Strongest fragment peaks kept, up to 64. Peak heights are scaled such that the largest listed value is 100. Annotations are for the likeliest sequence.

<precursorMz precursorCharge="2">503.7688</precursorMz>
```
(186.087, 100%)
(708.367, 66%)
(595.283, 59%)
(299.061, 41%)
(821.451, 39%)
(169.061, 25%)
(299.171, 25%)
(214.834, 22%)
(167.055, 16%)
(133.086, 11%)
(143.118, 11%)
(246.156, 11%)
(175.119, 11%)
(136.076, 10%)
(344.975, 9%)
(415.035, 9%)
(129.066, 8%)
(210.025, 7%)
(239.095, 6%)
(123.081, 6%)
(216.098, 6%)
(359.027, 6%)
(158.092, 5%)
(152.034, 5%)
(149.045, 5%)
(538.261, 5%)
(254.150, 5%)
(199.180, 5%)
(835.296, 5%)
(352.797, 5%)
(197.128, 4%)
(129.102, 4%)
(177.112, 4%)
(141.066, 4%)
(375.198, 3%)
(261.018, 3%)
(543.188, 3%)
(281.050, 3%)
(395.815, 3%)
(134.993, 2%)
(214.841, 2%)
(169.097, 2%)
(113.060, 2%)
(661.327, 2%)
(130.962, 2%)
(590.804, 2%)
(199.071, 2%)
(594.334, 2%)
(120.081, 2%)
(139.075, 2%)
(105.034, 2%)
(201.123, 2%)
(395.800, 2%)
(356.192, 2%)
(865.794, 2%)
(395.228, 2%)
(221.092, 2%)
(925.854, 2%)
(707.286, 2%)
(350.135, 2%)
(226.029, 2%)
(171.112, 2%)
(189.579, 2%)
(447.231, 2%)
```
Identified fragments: 175.119 -> y1, 246.156 -> y2, 375.198 -> y3, 538.261 -> y4, 595.283 -> y5, 708.367 -> y6, 821.451 -> y7, 186.087 -> b2, 299.171 -> b3, 169.061 -> b2-NH3, 395.228 -> b4-NH3, 158.092 -> a2, 143.118 -> int(LG-CO), 171.112 -> int(LG), 221.092 -> int(GY), 350.135 -> int(GYE), 136.076 -> Imm-Y
Possible peptides:
1. GQILGYEAR: 99%
Modifications: none
Molecular formula: C44H71N13O14
Share of listed intensity explained: 61%
Backbone bonds with an ion: 7 of 8
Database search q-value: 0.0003
From protein: Elongation factor G-like protein (sll0830, Q55421)
Species: Synechocystis sp.
Measured neutral mass: 1005.523 Da

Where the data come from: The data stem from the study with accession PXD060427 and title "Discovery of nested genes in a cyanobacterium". Species sampled: Synechocystis sp. PCC 6803. The sample: strain: PCC 6803; material: cells; genotype: wild type with plasmid pVZ322S expressing Slr1079-3xFLAG; treatment: bait: Slr1079-3xFLAG; time: 24 h after rhamnose induction; medium: CD medium (high-density cultivation); extract: anti-FLAG co-immunoprecipitation eluate. The protease used was trypsin. Source instrument: Q Exactive HF. Fragments with a clear isotope pattern were recalculated as singly charged ions.